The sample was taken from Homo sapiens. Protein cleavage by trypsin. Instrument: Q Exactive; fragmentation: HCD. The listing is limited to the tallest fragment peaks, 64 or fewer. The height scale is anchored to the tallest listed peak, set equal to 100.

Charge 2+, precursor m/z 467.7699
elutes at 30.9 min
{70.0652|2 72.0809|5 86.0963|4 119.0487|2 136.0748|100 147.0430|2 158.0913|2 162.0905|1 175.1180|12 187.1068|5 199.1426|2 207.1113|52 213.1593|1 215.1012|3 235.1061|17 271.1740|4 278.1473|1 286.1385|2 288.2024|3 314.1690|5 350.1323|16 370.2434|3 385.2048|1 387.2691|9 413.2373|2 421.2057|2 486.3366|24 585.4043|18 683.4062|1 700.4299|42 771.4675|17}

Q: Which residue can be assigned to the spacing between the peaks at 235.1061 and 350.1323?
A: The spacing comes out at 115.0262. That corresponds to aspartate (D), residue mass 115.0269.

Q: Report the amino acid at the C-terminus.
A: R, arginine.

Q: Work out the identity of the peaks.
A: {"175.1180": "y1", "288.2024": "y2", "387.2691": "y3", "486.3366": "y4", "585.4043": "y5", "700.4299": "y6", "771.4675": "y7", "235.1061": "b2", "350.1323": "b3", "158.0913": "y1-NH3", "271.1740": "y2-NH3", "370.2434": "y3-NH3", "683.4062": "y6-NH3", "207.1113": "a2", "187.1068": "internal DV-CO", "199.1426": "internal VV", "213.1593": "internal VL", "215.1012": "internal DV", "286.1385": "internal ADV", "314.1690": "internal DVV", "385.2048": "internal ADVV", "413.2373": "internal DVVV", "72.0809": "Imm-V", "86.0963": "Imm-L/I", "136.0748": "Imm-Y"}

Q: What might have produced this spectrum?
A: YADVVVLR
Certainty: 0.99